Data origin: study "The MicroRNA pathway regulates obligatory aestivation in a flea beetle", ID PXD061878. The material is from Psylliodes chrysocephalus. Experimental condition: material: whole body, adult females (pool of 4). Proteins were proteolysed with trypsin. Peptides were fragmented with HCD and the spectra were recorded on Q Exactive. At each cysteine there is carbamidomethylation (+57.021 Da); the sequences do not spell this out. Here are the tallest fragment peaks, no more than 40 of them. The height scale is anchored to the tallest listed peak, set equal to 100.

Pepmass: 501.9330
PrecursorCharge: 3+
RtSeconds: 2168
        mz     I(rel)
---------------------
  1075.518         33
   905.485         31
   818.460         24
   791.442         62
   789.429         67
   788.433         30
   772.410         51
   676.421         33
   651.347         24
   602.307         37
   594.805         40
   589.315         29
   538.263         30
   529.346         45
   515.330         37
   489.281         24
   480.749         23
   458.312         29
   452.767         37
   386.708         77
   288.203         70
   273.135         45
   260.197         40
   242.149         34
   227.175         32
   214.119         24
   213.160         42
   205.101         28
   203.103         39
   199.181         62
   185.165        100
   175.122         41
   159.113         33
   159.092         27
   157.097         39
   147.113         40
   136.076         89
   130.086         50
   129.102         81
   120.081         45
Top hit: TTIIDGDVEAWRK 99%
Modifications: none
Formula: C66H106N18O22
Precursor error: +2.8 ppm
Explained intensity: 23%
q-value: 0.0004
Observed mass: 1502.777 Da
Peak labels: 129.102 [y1-H2O], 130.086 [y1-NH3], 147.113 [y1], 594.805 [y10(2+)], 203.103 [b2], 1075.518 [y9], 538.263 [y9(2+)], 159.092 [immonium W], 651.347 [y11(2+)], 480.749 [y8(2+)]